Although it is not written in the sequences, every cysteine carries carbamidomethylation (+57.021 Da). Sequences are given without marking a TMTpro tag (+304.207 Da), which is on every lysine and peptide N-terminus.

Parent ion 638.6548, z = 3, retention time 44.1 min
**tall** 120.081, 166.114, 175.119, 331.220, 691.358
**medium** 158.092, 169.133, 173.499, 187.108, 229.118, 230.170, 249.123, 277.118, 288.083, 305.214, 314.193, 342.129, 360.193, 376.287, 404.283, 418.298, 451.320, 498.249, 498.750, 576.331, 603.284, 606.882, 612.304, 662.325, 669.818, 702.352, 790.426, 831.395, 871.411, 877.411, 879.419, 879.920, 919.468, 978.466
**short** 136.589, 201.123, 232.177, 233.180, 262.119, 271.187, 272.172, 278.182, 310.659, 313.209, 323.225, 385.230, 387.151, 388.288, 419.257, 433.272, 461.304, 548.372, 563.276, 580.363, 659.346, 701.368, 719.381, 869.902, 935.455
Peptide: VGDDVEFEVSSDRR
How sure: high
Other contenders: nothing close
PTMs: only the fixed ones
Intensity explained: 69%
Bond coverage: 10 of 13
Measured neutral mass: 1912.943 Da
Order not shown by the fragments: F7-E8, S10-D12
What each peak is: 120.08: immonium F; 158.09: y1-NH3; 166.11: y2++; 175.12: y1; 187.11: internal VS; 201.12: internal VE-CO; 229.12: internal VE; 249.12: internal EF-CO; 277.12: internal EF; 288.08: internal GDD; 305.21: intact tag; 310.66: y5++; 313.21: y2-H2O; 314.19: y2-NH3; 331.22: y2; 360.19: y6++; 376.29: a1; 387.15: internal GDDV; 404.28: b1; 461.30: b2; 498.25: y8++; 576.33: b3; 603.28: y5-NH3; 612.30: y10++; 669.82: y11++; 691.36: b4; 701.37: y6-H2O; 702.35: y6-NH3; 719.38: y6; 790.43: b5; 831.40: y7-NH3; 919.47: b6; 978.47: y8-NH3

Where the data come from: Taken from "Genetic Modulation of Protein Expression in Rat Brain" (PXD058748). Sampled organism(s): Rattus norvegicus. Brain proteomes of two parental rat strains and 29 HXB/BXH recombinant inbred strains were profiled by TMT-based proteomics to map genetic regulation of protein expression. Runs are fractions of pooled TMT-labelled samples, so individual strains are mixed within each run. Sample details: material: whole brain. Proteolytic enzyme: trypsin. Instrument: Orbitrap Fusion (fragmentation by HCD).